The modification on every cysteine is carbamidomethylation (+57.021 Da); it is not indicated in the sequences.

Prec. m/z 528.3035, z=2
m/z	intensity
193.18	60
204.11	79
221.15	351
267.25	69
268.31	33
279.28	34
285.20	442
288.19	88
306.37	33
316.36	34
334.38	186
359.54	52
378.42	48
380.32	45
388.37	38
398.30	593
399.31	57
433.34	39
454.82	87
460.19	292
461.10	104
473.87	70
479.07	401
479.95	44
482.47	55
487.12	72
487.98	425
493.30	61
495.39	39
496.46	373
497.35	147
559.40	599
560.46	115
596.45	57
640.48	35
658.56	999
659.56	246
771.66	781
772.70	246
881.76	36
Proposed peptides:
  M[+15.9949]HLVVTAIR	0.99
Elemental formula: C46H82N14O12S | Theoretical neutral mass: 1054.5957 Da | Bond coverage: 6 of 8 | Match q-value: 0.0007 | Source protein: Protein timeless (tim, P49021) | Position in protein: 683-691 | Residues whose order the peaks leave open: T6-A7, I8-R9
Fragment ions: y6 658.56; y7 771.66; y5 559.40; b3 398.30; b2 285.20; y4 460.19; y7 iso1 772.70; y6 iso1 659.56; b4 497.35; y5 iso1 560.46; y4 iso1 461.10; y2 288.19; y8(2+) 454.82; b2-H2O 267.25; b5 596.45; b3 iso1 399.31; b3-H2O 380.32; y6-H2O 640.48

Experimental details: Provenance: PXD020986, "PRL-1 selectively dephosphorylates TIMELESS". Species sampled: Drosophila melanogaster. Experimental condition: strain: S2; material: cells, immunoprecipitated gel band. Peptides were produced with trypsin as the protease. These are CID spectra acquired on LTQ Orbitrap Elite. Expect fragment mass errors of up to 0.5 m/z.